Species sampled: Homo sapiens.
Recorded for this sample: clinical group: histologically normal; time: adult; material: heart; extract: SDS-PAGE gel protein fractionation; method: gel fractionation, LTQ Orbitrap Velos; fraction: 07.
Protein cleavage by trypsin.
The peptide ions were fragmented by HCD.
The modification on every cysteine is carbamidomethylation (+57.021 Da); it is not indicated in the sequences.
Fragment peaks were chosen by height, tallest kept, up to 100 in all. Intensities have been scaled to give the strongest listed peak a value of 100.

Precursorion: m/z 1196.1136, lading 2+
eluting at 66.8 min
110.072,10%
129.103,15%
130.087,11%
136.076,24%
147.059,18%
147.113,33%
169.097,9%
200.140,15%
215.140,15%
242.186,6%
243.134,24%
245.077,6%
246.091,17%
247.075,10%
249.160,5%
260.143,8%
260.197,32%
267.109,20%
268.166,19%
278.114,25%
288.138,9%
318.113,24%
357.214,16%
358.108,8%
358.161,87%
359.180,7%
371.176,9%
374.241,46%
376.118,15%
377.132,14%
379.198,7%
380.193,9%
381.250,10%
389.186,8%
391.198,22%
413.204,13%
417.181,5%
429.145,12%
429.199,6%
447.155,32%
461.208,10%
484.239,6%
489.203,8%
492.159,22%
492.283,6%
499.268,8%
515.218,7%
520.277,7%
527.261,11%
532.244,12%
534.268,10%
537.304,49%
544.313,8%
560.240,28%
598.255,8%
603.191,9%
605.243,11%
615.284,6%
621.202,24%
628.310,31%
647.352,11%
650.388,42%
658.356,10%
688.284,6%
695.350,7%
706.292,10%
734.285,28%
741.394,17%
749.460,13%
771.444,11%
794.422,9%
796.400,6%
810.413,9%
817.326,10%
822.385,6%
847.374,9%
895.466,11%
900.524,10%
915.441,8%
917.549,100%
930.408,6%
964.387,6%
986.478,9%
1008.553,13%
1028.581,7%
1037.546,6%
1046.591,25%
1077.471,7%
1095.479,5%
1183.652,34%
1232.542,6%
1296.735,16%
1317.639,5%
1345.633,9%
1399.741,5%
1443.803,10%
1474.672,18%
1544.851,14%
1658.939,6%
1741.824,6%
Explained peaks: y1 +K at 147.11, y2 +L at 260.20, y3 +N at 374.24, y4 +Y at 537.30, y5 +L at 650.39, y6 +V at 749.46, y8 +PA at 917.55, y9 +E at 1046.59, y10 +H at 1183.65, y11 +L at 1296.74, y12 +F at 1443.80, y13 +T at 1544.85, b6 at 734.29, b7 +L at 847.37, b9 +TF at 1095.48, b11 +LH at 1345.63, b12 +E at 1474.67, b15 +PAV at 1741.82, y1-NH3 at 130.09, y2-H2O at 242.19, y3-NH3 at 357.21, y4-NH3 at 520.28, y8-NH3 at 900.52, y9-H2O at 1028.58, b8-H2O at 930.41, b9-H2O at 1077.47, a1 at 129.10, a6 at 706.29, a11 at 1317.64, internal PAV at 268.17, internal DMA at 318.11, internal EDM-H2O at 358.11, internal EDM at 376.12, internal LHE at 380.19, internal PAVL at 381.25, internal LYN at 391.20, internal EDMA at 447.16, internal TFLH at 499.27, internal FLHE at 527.26, internal PAVLY at 544.31, internal PAVLYN at 658.36, Imm-H at 110.07, Imm-Y at 136.08
Call: [+43.0058]-IEDMAMLTFLHEPAVLYNLK
Confidence: 0.98
Elemental formula: C109H171N25O31S2 | Theoretical neutral mass: 2390.2014 Da | Precursor mass error: +4.7 ppm | Share of listed intensity explained: 53% | Cleavages seen: 13 of 19 | Protein: Myosin-7 (MYH7, P12883) | Position in protein: 87-106 | Order not fixed by the main ion series: I1-M6, P13-A14